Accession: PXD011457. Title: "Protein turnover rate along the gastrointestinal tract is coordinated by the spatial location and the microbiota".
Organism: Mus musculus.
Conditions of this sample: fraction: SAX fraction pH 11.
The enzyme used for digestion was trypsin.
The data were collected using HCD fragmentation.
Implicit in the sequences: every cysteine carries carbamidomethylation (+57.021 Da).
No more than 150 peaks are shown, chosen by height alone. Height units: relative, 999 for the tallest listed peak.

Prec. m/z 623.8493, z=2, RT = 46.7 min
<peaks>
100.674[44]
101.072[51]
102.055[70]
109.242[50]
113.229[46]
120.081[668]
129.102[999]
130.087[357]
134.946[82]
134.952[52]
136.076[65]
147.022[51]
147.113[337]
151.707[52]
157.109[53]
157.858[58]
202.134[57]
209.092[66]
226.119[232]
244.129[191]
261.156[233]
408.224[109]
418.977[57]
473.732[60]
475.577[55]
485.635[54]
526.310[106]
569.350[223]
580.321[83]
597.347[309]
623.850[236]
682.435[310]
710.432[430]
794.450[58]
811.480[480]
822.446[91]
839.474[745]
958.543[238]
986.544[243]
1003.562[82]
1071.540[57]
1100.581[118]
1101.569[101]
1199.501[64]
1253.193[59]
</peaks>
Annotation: 147.113 = y1, 261.156 = y2, 408.224 = y3, 526.310 = b4, 597.347 = b5, 710.432 = b6, 839.474 = b7, 986.544 = b8, 1100.581 = b9, 129.102 = y1-H2O, 130.087 = y1-NH3, 244.129 = y2-NH3, 580.321 = b5-NH3, 822.446 = b7-NH3, 569.350 = a5, 682.435 = a6, 811.480 = a7, 958.543 = a8, 623.850 = precursor++, 101.072 = Imm-Q, 102.055 = Imm-E, 120.081 = Imm-F
Suggested sequence: RQLQAIEFNK (secure, 99%)
Modified residues: none | Formula: C55H91N17O16 | Calculated mass: 1245.6830 Da | Explained intensity: 81% | Bonds covered: 6 of 9 | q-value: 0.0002 | Species: Mus musculus